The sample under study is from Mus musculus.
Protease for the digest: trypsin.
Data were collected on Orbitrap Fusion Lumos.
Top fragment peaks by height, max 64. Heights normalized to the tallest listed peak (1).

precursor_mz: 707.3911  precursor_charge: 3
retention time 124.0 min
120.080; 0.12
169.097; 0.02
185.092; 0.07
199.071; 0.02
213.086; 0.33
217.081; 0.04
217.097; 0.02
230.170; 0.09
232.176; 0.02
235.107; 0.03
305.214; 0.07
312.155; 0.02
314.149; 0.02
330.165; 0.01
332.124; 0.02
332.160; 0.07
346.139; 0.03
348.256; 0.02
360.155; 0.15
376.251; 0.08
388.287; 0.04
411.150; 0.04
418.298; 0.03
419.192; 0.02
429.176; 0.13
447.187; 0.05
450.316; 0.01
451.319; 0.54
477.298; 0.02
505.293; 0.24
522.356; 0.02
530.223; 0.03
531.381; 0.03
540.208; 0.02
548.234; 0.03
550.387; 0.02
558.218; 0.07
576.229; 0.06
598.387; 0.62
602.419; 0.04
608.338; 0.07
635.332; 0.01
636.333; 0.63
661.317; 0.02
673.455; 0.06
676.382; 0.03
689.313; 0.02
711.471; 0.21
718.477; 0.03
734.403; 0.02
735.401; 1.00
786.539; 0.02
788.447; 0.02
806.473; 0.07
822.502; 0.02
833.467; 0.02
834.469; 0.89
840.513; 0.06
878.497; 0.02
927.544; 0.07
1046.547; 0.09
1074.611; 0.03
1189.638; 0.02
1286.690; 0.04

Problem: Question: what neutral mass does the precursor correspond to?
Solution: Using (m/z − 1.00728) × 3, the mass is 2119.151 Da.

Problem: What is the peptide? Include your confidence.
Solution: [TMTpro]-AEMVVPDFSELFK[TMTpro] 99%

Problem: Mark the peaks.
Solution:
- 735.40: b4
- 834.47: b5
- 636.33: b3
- 598.39: y2
- 451.32: y1
- 213.09: internal PD
- 505.29: b2
- 711.47: y3
- 360.16: internal EMV
- 120.08: Imm-F
- 1046.55: b7
- 376.25: b1
- 185.09: internal PD-CO
- 305.21: cleaved tag
- 927.54: y5
- 806.47: a5
- 608.34: a3
- 840.51: y4
- 576.23: internal PDFSE
- 447.19: internal PDFS
- 1286.69: y8
- 217.08: internal SE
- 235.11: internal FS
- 1074.61: y6
- 477.30: a2
- 689.31: internal PDFSEL
- 348.26: a1
- 217.10: internal FS-H2O
- 822.50: y4-H2O
- 734.40: y10-NH3(2+)
- 199.07: internal SE-H2O
- 312.16: internal VPD
- 1189.64: y7
- 330.17: internal SEL
- 635.33: y8-NH3(2+)

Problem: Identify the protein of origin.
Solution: Endoplasmic reticulum transmembrane helix translocase (Atp13a1, Q9EPE9), residues 224 to 236 (other genes whose proteins hold it: 1).

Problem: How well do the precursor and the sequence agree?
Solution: theoretical_mz=707.3913; error=-0.3 ppm.

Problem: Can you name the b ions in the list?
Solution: b1, b2, b3, b4, b5 and b7.